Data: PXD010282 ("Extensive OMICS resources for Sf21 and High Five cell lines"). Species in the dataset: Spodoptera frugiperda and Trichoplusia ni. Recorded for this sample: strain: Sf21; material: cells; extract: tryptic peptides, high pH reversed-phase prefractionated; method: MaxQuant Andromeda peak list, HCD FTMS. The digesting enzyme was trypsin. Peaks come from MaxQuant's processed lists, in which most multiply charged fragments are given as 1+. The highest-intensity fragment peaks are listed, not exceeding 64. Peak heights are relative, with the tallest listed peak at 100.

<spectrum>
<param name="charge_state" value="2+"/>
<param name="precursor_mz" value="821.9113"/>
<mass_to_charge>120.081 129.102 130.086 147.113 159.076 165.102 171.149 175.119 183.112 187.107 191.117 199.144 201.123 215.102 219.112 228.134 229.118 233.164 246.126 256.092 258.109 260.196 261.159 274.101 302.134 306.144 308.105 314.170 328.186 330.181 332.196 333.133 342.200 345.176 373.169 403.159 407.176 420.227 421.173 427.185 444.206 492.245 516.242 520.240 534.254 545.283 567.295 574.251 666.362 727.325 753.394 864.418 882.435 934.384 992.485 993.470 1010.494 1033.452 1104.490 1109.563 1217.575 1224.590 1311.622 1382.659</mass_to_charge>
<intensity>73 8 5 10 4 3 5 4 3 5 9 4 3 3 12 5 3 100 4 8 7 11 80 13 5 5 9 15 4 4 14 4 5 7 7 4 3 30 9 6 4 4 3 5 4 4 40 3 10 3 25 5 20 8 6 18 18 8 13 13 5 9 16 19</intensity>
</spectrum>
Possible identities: {"IFASDVQESVFC(cam)LK": 0.99}
Modifications: carbamidomethylation on C12
Formula: C74H115N17O23S
Calculated mass: 1641.8072 Da
Backbone bonds with an ion: 12 of 13
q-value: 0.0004
Residues the ladder does not order: I1-F2
Peak identities: 147.113 y1 +K | 260.196 y2 +L | 420.227 y3 +C(cam) | 567.295 y4 +F | 666.362 y5 +V | 753.394 y6 +S | 882.435 y7 +E | 1010.494 y8 +Q | 1109.563 y9 +V | 1224.590 y10 +D | 1311.622 y11 +S | 1382.659 y12 +A | 261.159 b2 +IF | 332.196 b3 +A | 534.254 b5 +SD | 129.102 y1-H2O | 130.086 y1-NH3 | 992.485 y8-H2O | 993.470 y8-NH3 | 516.242 b5-H2O | 233.164 a2 | 159.076 internal AS | 187.107 internal SV | 191.117 internal FA-CO | 215.102 internal DV | 219.112 internal FA | 228.134 internal VQ | 256.092 internal ASD-H2O | 258.109 internal QE | 274.101 internal ASD | 302.134 internal SDV | 306.144 internal FAS | 308.105 internal FC(cam) | 373.169 internal ASDV | 407.176 internal VFC(cam) | 421.173 internal FASD | 444.206 internal VQES | 120.081 F immonium